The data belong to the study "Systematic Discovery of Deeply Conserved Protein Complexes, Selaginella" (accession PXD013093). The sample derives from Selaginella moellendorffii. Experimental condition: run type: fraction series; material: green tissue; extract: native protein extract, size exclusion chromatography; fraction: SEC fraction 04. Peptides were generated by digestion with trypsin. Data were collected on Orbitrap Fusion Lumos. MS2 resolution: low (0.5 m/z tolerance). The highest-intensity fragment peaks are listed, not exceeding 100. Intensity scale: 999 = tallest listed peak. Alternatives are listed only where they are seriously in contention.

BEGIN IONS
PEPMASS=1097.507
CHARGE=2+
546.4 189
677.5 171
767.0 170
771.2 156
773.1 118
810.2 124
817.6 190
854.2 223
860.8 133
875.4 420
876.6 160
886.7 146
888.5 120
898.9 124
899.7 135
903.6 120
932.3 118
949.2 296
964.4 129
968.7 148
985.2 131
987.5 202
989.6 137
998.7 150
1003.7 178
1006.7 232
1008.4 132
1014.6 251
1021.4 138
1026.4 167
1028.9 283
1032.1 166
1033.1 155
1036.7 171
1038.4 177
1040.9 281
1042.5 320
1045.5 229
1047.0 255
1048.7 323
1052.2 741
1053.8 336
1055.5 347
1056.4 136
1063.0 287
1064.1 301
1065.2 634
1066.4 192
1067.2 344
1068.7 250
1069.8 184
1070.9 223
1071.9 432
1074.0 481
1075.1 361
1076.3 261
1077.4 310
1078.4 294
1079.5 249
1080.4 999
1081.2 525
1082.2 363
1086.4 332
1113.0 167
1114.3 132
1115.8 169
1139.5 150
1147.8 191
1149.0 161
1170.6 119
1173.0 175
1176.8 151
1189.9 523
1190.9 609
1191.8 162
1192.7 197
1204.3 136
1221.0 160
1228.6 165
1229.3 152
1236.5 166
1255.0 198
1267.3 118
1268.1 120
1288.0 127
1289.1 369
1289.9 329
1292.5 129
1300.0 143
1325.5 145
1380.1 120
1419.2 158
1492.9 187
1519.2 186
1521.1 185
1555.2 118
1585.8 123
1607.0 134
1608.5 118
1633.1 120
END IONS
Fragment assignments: 677.5 = b6, 888.5 = b8-H2O, 987.5 = b9-H2O, 1003.7 = y10, 1189.9 = y12, 1289.1 = y13, 1289.9 = y13 isotope, 1633.1 = y16
Putative peptide: MPEGFDTQVGEQGTQLSGGQK
Confidence: probable
Could also be: none close
Molecular formula: C91H144N26O35S
Calculated mass: 2193.0008 Da
Bond coverage: 5 of 20
Observed mass: 2192.999 Da
Order not shown by the fragments: M1-F5, T7-Q8, G10-E11, Q12-K21